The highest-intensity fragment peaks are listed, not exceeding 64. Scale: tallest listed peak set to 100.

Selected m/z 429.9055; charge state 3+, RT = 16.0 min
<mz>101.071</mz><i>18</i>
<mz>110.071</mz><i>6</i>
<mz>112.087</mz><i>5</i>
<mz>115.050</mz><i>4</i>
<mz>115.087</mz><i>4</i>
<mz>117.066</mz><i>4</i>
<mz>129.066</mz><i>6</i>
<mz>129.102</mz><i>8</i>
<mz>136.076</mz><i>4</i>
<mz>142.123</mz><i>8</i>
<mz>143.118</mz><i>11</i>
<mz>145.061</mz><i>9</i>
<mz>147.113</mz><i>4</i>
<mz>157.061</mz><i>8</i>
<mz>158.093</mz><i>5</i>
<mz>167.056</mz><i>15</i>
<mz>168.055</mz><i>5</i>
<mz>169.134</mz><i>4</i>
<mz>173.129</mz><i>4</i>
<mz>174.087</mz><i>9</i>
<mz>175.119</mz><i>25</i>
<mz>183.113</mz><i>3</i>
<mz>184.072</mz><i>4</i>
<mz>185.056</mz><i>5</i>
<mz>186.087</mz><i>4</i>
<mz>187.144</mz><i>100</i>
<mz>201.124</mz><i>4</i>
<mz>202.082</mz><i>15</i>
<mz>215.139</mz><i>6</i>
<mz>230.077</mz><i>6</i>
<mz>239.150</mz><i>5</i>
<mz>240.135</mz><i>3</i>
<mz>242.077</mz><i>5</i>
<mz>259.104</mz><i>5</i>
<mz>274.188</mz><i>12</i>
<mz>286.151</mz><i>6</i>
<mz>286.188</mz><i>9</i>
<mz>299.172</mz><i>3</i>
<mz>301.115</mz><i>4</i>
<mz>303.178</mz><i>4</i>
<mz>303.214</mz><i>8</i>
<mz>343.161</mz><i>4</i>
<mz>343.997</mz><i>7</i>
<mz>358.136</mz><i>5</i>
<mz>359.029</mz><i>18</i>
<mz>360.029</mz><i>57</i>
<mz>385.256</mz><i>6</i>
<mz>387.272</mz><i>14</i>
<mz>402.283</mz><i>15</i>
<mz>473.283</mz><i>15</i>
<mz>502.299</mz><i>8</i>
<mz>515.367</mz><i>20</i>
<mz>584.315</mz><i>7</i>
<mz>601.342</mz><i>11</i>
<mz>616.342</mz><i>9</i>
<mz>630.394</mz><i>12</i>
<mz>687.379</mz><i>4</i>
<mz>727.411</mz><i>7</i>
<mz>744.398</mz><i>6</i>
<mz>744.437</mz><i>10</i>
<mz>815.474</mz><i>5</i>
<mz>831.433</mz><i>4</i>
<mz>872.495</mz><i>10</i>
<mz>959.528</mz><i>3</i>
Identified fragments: 147.113 -> y1 | 303.214 -> y2 | 402.283 -> y3 | 515.367 -> y4 | 630.394 -> y5 | 744.437 -> y6 | 815.474 -> y7 | 872.495 -> y8 | 959.528 -> y9 | 215.139 -> b2 | 129.102 -> y1-18 | 286.188 -> y2-17 | 385.256 -> y3-17 | 727.411 -> y6-17 | 187.144 -> a2 | 259.104 -> int. NSG | 301.115 -> int. AND | 343.161 -> int. NDI | 358.136 -> int. GAND | 112.087 -> R-17 immonium
Putative peptide: TLNSGANDIVRK
Confidence: confident
Modifications: none; Molecular formula: C53H94N18O19; Mass error: +0.3 ppm; Taxon: Scylla paramamosain; Residues whose order the peaks leave open: T1-L2

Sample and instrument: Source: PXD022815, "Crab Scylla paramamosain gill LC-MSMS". Derived from Scylla paramamosain. Enzymatic digestion was performed using trypsin. Measured on Orbitrap Fusion Lumos (HCD).